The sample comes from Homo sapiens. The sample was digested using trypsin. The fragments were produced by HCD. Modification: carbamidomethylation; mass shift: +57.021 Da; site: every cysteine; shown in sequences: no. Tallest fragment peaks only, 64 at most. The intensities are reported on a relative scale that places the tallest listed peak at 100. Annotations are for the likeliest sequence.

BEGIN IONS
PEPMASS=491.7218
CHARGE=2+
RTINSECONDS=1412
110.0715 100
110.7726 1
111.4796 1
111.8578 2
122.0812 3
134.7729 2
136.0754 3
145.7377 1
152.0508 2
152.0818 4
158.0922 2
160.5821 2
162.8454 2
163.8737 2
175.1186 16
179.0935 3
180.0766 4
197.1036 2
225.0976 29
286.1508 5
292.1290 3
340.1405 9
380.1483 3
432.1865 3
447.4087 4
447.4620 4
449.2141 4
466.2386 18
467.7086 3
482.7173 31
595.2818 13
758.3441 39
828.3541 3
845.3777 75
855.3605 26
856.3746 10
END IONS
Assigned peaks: y1 +R at 175.1186 | y3 +YQ at 466.2386 | y4 +E at 595.2818 | y5 +Y at 758.3441 | y6 +S at 845.3777 | b2 +HS at 225.0976 | y1-NH3 at 158.0922 | y2-NH3 at 286.1508 | y3-NH3 at 449.2141 | y6-NH3 at 828.3541 | a2 at 197.1036 | p-H2O++ at 482.7173 | internal YQ at 292.1290 | Imm-H at 110.0715 | Imm-Y at 136.0754
Best hit: HSYEYQR - 99%
PTMs: none | Molecular formula: C43H59N13O14 | Intensity explained: 79% | Backbone bonds with an ion: 5 of 6 | Protein match: Dual specificity protein kinase CLK2 (CLK2, P49760) | Location: 97-103 | Protein's organism: Homo sapiens | Neutral mass: 981.429 Da | Order taken from the database: Y5-Q6